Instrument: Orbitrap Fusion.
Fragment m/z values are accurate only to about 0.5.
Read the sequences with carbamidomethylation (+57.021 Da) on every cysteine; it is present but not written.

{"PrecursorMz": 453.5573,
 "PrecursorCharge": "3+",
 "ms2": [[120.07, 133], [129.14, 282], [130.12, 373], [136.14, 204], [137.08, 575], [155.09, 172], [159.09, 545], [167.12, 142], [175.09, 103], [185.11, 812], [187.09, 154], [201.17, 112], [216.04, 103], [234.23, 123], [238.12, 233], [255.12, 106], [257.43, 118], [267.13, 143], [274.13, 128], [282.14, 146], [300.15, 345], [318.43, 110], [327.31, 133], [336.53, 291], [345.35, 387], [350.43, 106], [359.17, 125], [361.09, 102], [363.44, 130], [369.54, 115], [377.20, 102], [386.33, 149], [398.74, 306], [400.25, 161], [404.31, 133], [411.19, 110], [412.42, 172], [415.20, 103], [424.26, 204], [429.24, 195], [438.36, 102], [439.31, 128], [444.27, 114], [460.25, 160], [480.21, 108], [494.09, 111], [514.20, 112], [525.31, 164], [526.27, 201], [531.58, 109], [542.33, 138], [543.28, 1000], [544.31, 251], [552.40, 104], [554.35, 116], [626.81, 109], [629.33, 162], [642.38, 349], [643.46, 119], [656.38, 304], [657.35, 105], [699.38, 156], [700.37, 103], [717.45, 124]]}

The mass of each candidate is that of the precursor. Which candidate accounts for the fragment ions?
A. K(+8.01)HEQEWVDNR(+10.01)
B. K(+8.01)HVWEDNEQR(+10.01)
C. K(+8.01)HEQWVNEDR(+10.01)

The answer is C, K(+8.01)HEQWVNEDR(+10.01).

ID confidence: secure, 99%
Fragment matches:
159.09 → W immonium
167.12 → y1-H2O
185.11 → y1
274.13 → b2
282.14 → y2-H2O
300.15 → y2
359.17 → b5^2
411.19 → y3-H2O
429.24 → y3
525.31 → y4-H2O
526.27 → y4-NH3
543.28 → y4
544.31 → y4 isotope
642.38 → y5
643.46 → y5 isotope
717.45 → b5